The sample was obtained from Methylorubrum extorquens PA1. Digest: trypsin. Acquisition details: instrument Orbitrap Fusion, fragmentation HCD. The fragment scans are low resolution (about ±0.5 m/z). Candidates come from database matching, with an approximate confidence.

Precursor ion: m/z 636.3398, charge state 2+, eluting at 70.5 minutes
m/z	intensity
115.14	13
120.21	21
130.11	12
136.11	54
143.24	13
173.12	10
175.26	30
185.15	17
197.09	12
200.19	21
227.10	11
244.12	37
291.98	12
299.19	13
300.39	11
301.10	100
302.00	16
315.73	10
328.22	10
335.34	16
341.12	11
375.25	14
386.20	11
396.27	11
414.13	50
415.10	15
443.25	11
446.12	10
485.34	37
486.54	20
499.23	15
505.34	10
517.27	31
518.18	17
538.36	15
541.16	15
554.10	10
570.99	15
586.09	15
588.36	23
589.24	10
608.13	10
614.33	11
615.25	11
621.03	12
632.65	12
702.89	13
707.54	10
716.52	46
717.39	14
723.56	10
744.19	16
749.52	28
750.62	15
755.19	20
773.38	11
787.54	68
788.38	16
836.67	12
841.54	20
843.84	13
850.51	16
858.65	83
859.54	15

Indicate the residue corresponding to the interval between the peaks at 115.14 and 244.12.
A gap of 128.98 fits glutamate (E), residue mass 129.04.

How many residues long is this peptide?
Length: 13 residues.

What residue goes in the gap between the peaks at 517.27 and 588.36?
Measured gap 71.09 versus residue mass 71.04: a match to alanine (A).

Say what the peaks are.
y1 +R	175.26
y3 +TV	375.25
y4 +A	446.12
y5 +A	517.27
y6 +A	588.36
y7 +Q	716.52
y8 +A	787.54
y9 +A	858.65
b1 +[Carbamyl]-A	115.14
b2 +E	244.12
b3 +G	301.10
b4 +L	414.13
b5 +A	485.34
b8 +AQA	755.19
b4-H2O	396.27
b6-H2O	538.36
a4	386.20
b4 13C	415.10
y6 13C	589.24
y7 13C	717.39
y8 13C	788.38
y9 13C	859.54

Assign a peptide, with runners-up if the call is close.
1) [Carbamyl]-AEGLAAQAAATVR | 90%

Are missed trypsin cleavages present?
Missed sites: 0.

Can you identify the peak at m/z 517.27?
m/z 517.27 = y5; the last 5 residues (AATVR), charge 1+.